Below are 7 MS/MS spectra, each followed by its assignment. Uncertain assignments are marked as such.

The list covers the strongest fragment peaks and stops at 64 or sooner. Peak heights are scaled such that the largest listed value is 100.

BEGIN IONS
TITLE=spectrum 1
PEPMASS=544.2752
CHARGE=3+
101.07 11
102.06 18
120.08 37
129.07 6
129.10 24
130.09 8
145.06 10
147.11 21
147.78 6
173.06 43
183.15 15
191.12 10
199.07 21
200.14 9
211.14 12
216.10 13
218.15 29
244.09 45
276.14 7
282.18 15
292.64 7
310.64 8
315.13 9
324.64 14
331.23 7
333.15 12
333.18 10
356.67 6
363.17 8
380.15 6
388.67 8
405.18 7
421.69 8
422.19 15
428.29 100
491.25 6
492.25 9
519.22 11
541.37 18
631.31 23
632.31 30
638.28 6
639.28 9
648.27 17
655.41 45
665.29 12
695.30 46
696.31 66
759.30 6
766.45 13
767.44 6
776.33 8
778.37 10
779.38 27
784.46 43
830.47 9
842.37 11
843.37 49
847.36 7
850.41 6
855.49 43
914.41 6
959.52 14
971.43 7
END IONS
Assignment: M(+15.99)KENEQAENLPIAK
Confidence: 99%
What each peak is:
101.07  Imm-Q
102.06  Imm-E
129.10  y1-H2O+
130.09  y1-NH3+
147.11  y1+
200.14  y2-H2O+
218.15  y2+
276.14  b2+
282.18  int(PIA)
315.13  int(AEN)
324.64  b5++
331.23  y3+
380.15  b6-NH3++
388.67  b6++
405.18  b3+
428.29  y4+
519.22  b4+
541.37  y5+
648.27  b5+
655.41  y6+
759.30  b6-NH3+
766.45  y7-H2O+
767.44  y7-H2O+ 13C
776.33  b6+
784.46  y7+
847.36  b7+
855.49  y8+

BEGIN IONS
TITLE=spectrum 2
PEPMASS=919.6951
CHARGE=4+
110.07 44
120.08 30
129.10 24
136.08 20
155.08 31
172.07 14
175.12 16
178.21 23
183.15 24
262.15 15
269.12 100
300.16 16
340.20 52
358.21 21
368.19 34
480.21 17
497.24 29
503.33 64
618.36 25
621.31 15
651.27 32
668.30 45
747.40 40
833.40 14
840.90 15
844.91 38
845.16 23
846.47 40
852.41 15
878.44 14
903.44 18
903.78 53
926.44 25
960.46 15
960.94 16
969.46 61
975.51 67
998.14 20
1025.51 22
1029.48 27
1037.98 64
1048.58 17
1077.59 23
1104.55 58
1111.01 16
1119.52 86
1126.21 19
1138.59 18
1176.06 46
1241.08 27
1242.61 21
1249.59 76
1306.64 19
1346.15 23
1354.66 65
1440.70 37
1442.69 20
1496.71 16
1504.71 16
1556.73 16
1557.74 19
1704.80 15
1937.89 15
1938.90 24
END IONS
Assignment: ADIPGNVEGNPIFIYHSFFNSNHEEVEDLKSR with an M+1 precursor
Confidence: 80%
Alternatives: ADIPGN(+0.98)VEGNPIFIYHSFFNSNHEEVEDLKSR (5%); ADIPGNVEGN(+0.98)PIFIYHSFFNSNHEEVEDLKSR (5%)
What each peak is, assuming the first:
110.07  Imm-H
120.08  Imm-F
136.08  Imm-Y
155.08  int(PG)
172.07  int(GN)
175.12  y1+
262.15  y2+
269.12  int(PGN)
300.16  b3+
358.21  int(PIF)
368.19  int(PGNV)
497.24  int(PGNVE)
503.33  y4+
618.36  y5+
621.31  y10++
747.40  y6+
833.40  y20+++
846.47  y7+
852.41  y14++
903.44  y22+++
903.78  y22+++ 13C
960.46  y24+++
960.94  y16-NH3++
969.46  y16++
975.51  y8+
1029.48  y17-NH3++
1037.98  y17++
1104.55  y9+
1111.01  y18-NH3++
1119.52  y18++
1176.06  y19++
1241.08  y20-NH3++
1249.59  y20++
1306.64  b13-H2O+
1346.15  y22-NH3++
1354.66  y22++
1442.69  y12+
1504.71  y25++
1556.73  y13+
1557.74  y13+ 13C
1937.89  y16+
1938.90  y16+ 13C

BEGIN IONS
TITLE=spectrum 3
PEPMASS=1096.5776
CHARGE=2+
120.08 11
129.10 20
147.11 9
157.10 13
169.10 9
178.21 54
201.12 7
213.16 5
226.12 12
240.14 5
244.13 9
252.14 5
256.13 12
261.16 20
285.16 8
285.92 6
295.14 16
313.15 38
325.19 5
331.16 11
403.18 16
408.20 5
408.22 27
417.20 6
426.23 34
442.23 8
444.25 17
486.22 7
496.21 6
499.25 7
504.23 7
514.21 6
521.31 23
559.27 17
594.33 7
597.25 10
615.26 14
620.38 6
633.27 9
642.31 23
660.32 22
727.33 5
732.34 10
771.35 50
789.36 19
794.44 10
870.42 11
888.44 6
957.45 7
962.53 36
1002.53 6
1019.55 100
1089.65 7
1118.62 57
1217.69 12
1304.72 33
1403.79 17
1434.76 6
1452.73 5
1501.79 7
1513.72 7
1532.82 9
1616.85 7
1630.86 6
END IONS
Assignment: (+42.01)-LSSLDTEVSVVGPASSVIFNK with an M+1 precursor
Confidence: 99%
What each peak is:
120.08  Imm-F
129.10  y1-H2O+
147.11  y1+
157.10  int(VG)
169.10  int(PA)
201.12  int(SL)
213.16  int(VI)
226.12  int(GPA)
244.13  y2-NH3+
256.13  int(PAS)
261.16  y2+
313.15  int(GPAS)
325.19  int(VGPA)
403.18  int(SSLD)
408.22  y3+
417.20  int(SLDT)
442.23  int(PASSV)
521.31  y4+
620.38  y5+
794.44  y7+
962.53  y9+
1002.53  y10-NH3+
1019.55  y10+
1118.62  y11+
1217.69  y12+
1304.72  y13+
1403.79  y14+
1532.82  y15+
1616.85  y16-NH3+

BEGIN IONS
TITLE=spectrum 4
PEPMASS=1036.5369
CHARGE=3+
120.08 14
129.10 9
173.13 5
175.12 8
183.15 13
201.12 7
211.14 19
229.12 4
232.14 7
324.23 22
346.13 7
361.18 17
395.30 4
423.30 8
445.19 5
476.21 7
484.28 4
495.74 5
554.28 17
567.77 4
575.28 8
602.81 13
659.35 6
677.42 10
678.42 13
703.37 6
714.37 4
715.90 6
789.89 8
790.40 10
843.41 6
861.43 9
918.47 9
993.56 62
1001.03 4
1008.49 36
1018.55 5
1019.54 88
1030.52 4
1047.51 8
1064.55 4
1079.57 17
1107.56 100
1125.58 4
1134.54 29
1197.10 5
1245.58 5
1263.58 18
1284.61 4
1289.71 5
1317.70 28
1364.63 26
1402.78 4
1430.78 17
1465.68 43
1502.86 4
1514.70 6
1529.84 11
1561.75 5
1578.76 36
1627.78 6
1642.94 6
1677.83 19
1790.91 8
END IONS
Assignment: (+42.01)-Q(+0.98)IREFGSFVPILVLTTESEQSKVDEGR
Confidence: 90%
What each peak is:
120.08  Imm-F
175.12  y1+
183.15  int(PI-CO)
211.14  int(PI)
232.14  y2+
324.23  int(PIL)
346.13  int(ESE)
361.18  y3+
423.30  int(VPIL)
476.21  y4+
495.74  b8-H2O++
554.28  b9++
567.77  y10++
575.28  y5+
602.81  b10++
659.35  b11++
703.37  y6+
715.90  b12++
789.89  y14++
790.40  y7+
843.41  b7-H2O+
918.47  y8+
1001.03  y18++
1008.49  b8+
1030.52  prec-H2O+++
1047.51  y9+
1079.57  a9+
1107.56  b9+
1134.54  y10+
1245.58  y11-H2O+
1263.58  y11+
1289.71  a11+
1317.70  b11+
1364.63  y12+
1402.78  a12+
1430.78  b12+
1465.68  y13+
1529.84  b13+
1561.75  y14-NH3+
1578.76  y14+
1642.94  b14+
1677.83  y15+
1790.91  y16+

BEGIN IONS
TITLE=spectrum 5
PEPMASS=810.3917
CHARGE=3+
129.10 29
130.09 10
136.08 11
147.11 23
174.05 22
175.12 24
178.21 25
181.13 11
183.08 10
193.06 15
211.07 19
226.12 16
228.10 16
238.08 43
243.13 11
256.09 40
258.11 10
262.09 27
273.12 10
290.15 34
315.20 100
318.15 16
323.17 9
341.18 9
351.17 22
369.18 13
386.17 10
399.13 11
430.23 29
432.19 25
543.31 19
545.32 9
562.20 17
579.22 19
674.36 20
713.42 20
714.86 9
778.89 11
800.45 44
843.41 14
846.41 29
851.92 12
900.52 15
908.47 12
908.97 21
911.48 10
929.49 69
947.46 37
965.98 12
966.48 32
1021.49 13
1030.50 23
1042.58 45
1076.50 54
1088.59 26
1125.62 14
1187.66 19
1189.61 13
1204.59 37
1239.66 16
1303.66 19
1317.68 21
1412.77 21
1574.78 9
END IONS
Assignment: no confident match

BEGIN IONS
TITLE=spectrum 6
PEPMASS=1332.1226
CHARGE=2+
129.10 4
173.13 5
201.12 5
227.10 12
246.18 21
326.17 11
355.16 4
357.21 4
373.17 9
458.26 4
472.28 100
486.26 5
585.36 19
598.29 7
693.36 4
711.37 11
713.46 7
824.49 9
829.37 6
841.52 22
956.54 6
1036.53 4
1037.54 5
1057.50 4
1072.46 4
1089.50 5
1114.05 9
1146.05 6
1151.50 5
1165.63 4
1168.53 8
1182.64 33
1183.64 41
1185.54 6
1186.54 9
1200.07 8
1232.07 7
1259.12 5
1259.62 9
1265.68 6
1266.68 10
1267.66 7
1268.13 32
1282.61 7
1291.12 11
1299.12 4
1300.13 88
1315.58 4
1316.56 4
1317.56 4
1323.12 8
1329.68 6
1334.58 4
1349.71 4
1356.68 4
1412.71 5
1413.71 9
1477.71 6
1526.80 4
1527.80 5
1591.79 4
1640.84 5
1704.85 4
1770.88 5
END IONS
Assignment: unassigned

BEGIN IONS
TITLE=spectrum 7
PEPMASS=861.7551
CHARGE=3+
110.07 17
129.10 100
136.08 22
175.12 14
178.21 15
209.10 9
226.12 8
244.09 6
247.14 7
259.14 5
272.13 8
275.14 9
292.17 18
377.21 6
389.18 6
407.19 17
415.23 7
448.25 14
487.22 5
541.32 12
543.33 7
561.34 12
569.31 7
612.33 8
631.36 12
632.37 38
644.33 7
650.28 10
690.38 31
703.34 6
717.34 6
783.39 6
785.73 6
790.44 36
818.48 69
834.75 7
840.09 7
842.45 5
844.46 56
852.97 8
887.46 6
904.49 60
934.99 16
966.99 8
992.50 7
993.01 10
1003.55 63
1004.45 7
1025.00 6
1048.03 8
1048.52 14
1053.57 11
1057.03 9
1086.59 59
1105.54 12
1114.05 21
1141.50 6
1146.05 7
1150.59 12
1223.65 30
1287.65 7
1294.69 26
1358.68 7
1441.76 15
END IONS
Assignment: YKDQDGQNKFAHM(+15.99)VNGTAIATTR with an M+1 precursor
Confidence: 99%
What each peak is:
110.07  Imm-H
136.08  Imm-Y
175.12  y1+
259.14  y2-NH3+
275.14  b2-NH3+
292.17  b2+
377.21  y3+
389.18  b3-H2O+
407.19  b3+
448.25  y4+
487.22  int(KDQD)
543.33  y5-H2O+
561.34  y5+
612.33  y12-CH4SO++
632.37  y6+
644.33  y12++
650.28  b5+
790.44  y8+
840.09  prec-CH4SO+++
887.46  y9-NH3+
904.49  y9+
934.99  y18-CH4SO++
966.99  y18++
1003.55  y10+
1086.59  y11-CH4SO+
1114.05  y21-CH4SO++
1146.05  y21++
1150.59  y11+
1223.65  y12-CH4SO+
1287.65  y12+
1294.69  y13-CH4SO+
1358.68  y13+
1441.76  y14-CH4SO+

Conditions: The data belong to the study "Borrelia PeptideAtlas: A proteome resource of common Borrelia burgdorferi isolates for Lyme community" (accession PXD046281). Species sampled: Borreliella burgdorferi. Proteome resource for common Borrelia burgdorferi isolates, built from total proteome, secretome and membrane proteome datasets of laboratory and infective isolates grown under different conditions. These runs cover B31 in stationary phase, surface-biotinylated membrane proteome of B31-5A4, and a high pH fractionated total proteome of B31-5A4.